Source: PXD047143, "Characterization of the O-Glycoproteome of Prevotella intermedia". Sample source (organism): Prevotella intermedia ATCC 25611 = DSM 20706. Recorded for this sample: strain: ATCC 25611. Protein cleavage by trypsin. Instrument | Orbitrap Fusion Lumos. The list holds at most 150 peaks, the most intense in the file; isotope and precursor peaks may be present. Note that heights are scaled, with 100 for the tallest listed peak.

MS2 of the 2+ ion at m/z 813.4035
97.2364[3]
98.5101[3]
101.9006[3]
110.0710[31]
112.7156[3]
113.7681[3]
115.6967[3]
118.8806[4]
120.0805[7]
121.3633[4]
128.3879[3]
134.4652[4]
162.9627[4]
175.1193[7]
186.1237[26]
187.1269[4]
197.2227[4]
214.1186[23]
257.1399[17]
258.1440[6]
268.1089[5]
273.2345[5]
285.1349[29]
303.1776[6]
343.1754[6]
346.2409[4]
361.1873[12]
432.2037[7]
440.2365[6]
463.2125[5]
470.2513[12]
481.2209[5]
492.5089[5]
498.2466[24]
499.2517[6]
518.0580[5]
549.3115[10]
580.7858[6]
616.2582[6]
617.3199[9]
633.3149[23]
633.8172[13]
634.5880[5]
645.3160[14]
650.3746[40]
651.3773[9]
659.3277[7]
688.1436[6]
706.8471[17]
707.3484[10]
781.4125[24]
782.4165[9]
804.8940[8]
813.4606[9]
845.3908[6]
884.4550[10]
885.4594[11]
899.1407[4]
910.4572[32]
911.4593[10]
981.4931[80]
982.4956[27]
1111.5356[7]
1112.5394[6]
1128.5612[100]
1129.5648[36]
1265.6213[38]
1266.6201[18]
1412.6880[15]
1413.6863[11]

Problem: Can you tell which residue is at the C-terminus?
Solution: R, that is, arginine.

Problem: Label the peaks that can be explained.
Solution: 175.12 -> y1, 303.18 -> y2, 440.24 -> y3, 650.37 -> y5, 781.41 -> y6, 910.46 -> y7, 981.49 -> y8, 1128.56 -> y9, 1265.62 -> y10, 633.31 -> y10(2+), 1412.69 -> y11, 706.85 -> y11(2+), 214.12 -> b2, 361.19 -> b3, 498.25 -> b4, 645.32 -> b5, 845.39 -> b7, 1111.54 -> y9-NH3, 343.18 -> b3-H2O, 481.22 -> b4-NH3, 186.12 -> a2, 470.25 -> a4, 617.32 -> a5, 804.89 -> precursor-NH3(2+), 257.14 -> internal FH-CO, 285.13 -> internal FH, 432.20 -> internal FHF, 110.07 -> immonium H, 120.08 -> immonium F, 187.13 -> a2 13C, 258.14 -> internal FH-CO 13C, 499.25 -> b4 13C, 633.82 -> y10(2+) 13C, 651.38 -> y5 13C, 707.35 -> y11(2+) 13C, 782.42 -> y6 13C, 911.46 -> y7 13C, 982.50 -> y8 13C, 1112.54 -> y9-NH3 13C, 1129.56 -> y9 13C, 1266.62 -> y10 13C, 1413.69 -> y11 13C

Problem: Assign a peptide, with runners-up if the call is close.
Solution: NVFHFAEMPLHQR (prob. 99%)

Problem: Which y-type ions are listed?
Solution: y1, y2, y3, y5, y6, y7, y8, y9, y10 and y11.